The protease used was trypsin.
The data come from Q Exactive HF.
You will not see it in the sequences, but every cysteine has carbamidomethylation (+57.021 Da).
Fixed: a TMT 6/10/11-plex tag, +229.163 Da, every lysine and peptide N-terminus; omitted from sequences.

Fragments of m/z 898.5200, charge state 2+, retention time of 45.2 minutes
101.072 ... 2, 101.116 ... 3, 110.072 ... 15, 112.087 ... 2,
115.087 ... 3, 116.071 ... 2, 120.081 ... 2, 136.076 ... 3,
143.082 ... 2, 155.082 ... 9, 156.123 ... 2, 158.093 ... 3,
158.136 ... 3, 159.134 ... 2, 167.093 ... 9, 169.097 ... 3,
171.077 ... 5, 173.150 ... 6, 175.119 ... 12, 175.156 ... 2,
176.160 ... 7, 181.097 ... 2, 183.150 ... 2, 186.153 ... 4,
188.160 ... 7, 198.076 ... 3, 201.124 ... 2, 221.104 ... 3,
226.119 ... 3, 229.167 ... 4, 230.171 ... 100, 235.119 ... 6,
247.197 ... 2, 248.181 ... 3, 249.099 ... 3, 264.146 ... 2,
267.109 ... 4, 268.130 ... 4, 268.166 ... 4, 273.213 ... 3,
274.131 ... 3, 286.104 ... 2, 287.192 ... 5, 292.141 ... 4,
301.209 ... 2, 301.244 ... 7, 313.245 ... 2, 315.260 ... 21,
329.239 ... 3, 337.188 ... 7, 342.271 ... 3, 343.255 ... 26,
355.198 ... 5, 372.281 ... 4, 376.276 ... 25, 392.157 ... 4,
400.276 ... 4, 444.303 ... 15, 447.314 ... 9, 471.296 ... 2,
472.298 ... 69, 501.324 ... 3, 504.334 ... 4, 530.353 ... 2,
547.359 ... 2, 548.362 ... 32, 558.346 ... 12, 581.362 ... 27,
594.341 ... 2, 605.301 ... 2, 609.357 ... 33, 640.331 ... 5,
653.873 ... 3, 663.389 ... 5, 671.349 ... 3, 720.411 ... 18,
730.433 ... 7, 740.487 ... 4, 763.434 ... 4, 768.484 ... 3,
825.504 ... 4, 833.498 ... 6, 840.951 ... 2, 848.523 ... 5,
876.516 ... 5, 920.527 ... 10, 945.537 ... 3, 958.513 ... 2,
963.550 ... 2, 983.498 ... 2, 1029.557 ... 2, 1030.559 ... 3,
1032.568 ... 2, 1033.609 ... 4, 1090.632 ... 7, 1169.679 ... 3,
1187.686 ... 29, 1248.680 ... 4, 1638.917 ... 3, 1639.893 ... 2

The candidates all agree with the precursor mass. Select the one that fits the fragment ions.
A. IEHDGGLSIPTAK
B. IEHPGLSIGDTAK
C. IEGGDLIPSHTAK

Result: B, IEHPGLSIGDTAK. Count of matched b and y ions: 9 for A, 18 for B and 6 for C.

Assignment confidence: 99%
Fragment assignments: 376.276 y1, 447.314 y2, 548.362 y3, 663.389 y4, 720.411 y5, 833.498 y6, 920.527 y7, 1033.609 y8, 1090.632 y9, 1187.686 y10, 594.341 y10²⁺, 343.255 b1, 472.298 b2, 609.357 b3, 763.434 b5, 876.516 b6, 963.550 b7, 1248.680 b10, 530.353 y3-H2O, 1169.679 y10-H2O, 653.873 y11-H2O²⁺, 945.537 b7-H2O, 315.260 a1, 444.303 a2, 581.362 a3, 848.523 a6, 155.082 internal PG, 201.124 internal LS, 235.119 internal HP, 249.099 internal EH-H2O, 267.109 internal EH, 268.166 internal PGL, 292.141 internal HPG, 355.198 internal PGLS, 110.072 imm(H), 230.171 tag ion